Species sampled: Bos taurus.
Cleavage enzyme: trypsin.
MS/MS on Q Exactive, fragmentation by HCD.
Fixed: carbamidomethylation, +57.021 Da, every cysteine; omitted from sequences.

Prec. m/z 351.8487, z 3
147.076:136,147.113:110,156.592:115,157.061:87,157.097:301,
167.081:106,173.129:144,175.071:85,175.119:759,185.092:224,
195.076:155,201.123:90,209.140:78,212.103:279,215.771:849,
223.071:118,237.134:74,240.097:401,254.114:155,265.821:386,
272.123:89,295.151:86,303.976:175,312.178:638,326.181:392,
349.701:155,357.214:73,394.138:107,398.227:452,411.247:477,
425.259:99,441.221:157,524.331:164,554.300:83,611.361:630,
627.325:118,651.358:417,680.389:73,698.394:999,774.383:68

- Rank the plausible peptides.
  LSSDPEIHR
Estimated confidence: firm

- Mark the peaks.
  156.592 y2++; 173.129 a2+; 175.119 y1+; 201.123 b2+; 295.151 y2-NH3+; 312.178 y2+; 326.181 y5++; 425.259 y3+; 554.300 y4+; 651.358 y5+